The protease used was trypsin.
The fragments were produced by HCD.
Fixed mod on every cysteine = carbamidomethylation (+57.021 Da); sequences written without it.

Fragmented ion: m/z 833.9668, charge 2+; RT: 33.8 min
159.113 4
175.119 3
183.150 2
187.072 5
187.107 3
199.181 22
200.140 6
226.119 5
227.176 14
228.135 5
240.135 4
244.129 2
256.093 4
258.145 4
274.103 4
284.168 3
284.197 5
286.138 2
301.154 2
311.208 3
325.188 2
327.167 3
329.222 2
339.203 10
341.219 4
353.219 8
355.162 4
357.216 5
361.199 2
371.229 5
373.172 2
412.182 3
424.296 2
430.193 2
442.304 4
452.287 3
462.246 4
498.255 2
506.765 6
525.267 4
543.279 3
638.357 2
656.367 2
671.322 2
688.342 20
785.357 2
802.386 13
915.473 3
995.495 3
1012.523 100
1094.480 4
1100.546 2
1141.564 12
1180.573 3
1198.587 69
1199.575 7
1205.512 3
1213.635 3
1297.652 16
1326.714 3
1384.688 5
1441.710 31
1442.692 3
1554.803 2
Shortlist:
  NIIIINK(bio)EDIQK [30%]
  NIIIINKEDIQK(bio) [10%]
These differ only in where the modification sits.
Measured neutral mass: 1665.919 Da
Peak labels (best match): a2 (200.140) | b2 (228.135) | y2-NH3 (258.145) | b3 (341.219) | y3-NH3 (371.229) | y7 (1100.546) | y8 (1213.635) | y9 (1326.714)